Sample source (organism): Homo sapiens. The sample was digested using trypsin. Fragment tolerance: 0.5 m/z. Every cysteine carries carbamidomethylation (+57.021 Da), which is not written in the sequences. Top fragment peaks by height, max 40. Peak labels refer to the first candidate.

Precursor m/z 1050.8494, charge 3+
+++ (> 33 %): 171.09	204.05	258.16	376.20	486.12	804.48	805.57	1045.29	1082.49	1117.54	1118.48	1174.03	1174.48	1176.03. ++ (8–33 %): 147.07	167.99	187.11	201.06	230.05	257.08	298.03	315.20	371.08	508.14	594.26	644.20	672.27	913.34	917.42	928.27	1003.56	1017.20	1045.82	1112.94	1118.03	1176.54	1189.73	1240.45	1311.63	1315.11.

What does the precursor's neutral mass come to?
3149.526 Da = 3 × (m/z − 1.00728).

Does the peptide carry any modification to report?
Nope.

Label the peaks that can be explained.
{"147.07": "y1 +K", "376.20": "y3 +TQ", "594.26": "y5 +AF", "804.48": "y7 +PL", "917.42": "y8 +L", "1311.63": "y12", "1176.03": "y21 2+", "1240.45": "y22 2+ +K", "171.09": "b2 +VA", "371.08": "b4 +AE", "486.12": "b5 +D", "672.27": "b6 +W", "1174.48": "b21 2+", "1315.11": "b24 2+ +PLA", "257.08": "y2-H2O", "258.16": "y2-NH3", "644.20": "a6", "1117.54": "y10 or b20 2+"}

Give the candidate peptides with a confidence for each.
VAAEDWKKGETFSCMVGHEALPLAFTQK (secure, 99%)

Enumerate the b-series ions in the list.
b2, b4, b5, b6, b21 and b24.

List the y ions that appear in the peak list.
y1, y3, y5, y7, y8, y12, y21 and y22.